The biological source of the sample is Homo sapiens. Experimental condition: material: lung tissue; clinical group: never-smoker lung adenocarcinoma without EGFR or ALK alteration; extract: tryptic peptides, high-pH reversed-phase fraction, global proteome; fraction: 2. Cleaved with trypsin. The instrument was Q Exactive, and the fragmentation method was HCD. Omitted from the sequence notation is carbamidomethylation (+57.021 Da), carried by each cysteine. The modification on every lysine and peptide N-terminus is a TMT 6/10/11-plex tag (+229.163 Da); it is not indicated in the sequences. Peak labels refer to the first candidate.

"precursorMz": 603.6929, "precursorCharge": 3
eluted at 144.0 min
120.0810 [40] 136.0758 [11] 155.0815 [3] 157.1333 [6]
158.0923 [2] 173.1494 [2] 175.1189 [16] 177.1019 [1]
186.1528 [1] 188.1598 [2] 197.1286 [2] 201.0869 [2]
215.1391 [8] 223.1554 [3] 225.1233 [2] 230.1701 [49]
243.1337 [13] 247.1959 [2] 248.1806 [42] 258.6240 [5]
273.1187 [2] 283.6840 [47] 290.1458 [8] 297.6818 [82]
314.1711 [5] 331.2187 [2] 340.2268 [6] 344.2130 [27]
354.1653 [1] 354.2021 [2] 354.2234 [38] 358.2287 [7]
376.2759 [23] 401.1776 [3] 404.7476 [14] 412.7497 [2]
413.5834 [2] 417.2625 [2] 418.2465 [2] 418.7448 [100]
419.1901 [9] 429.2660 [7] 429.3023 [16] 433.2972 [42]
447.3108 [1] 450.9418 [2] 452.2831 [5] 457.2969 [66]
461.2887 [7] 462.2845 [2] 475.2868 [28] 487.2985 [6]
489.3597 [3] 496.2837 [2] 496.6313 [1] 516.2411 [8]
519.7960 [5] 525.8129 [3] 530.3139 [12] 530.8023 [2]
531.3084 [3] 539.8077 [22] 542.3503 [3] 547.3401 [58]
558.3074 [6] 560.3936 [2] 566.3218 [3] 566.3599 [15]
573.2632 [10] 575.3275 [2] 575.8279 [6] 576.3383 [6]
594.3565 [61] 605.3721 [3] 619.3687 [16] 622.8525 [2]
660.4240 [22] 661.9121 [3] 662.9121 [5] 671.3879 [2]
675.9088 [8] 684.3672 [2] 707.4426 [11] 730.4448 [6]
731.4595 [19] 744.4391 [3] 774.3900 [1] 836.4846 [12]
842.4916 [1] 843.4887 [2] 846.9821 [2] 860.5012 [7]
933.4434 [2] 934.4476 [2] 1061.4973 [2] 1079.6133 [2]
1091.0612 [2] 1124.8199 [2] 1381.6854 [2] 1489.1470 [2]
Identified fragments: 376.2759 is y1 +K, 433.2972 is y2 +G, 547.3401 is y3 +N, 660.4240 is y4 +L, 731.4595 is y5 +A, 860.5012 is y6 +E, 487.2985 is y7^2 +L, 344.2130 is b1 +N, 457.2969 is b2 +L, 594.3565 is b3 +H, 297.6818 is b3^2, 707.4426 is b4 +L, 354.2234 is b4^2, 836.4846 is b5 +E, 418.7448 is b5^2, 475.2868 is b6^2 +L, 539.8077 is b7^2 +E, 575.3275 is b8^2 +A, 530.3139 is y3-NH3, 842.4916 is y6-H2O, 530.8023 is b7-H2O^2, 566.3218 is b8-H2O^2, 429.3023 is a2, 566.3599 is a3, 201.0869 is internal-EA, 215.1391 is internal-LE-CO, 225.1233 is internal-LE-H2O, 243.1337 is internal-LE, 314.1711 is internal-LEA, 230.1701 is cleaved tag
Matches: {"NLHLELEALNGK": "very strong"}
Modified residues: only the fixed ones | Formula: C75[13C]8H139N19[15N]2O23 | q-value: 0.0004 | Species: Homo sapiens